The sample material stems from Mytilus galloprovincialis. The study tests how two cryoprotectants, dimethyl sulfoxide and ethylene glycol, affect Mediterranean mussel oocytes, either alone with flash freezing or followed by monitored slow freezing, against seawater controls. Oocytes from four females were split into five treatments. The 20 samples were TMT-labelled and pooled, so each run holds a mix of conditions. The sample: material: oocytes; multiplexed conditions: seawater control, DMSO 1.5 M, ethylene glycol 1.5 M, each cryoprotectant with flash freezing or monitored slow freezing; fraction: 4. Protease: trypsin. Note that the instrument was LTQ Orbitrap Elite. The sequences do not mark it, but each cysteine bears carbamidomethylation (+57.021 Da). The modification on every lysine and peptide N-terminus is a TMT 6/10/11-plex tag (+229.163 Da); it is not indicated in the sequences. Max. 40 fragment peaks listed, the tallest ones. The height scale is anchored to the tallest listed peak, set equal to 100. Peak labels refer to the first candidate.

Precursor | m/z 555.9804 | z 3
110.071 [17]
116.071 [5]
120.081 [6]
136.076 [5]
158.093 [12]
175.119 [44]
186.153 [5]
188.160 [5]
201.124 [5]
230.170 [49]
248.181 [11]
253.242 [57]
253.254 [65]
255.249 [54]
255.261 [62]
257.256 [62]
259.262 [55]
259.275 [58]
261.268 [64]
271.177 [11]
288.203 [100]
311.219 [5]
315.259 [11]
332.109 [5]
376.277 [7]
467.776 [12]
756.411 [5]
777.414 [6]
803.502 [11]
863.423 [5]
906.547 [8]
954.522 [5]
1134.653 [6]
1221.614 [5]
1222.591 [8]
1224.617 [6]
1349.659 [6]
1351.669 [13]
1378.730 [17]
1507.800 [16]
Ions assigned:
175.119  y1 +R
288.203  y2 +L
863.423  y7
803.502  b3 +SKE
467.776  b4++ +M
1134.653  b6 +IS
1378.730  b8 +ED
158.093  y1-NH3
271.177  y2-NH3
332.109  int(SED)
230.170  cleaved tag
ID: SKEMISEDLR
Conf.: 0.99
Modified residues: only the fixed ones | Molecular formula: C65[13C]8H126N16[15N]2O23S | Monoisotopic mass: 1664.9173 Da | Bond coverage: 5 of 9 | Observed mass: 1664.919 Da | Order taken from the database: S1-E3, I5-S6, E7-D8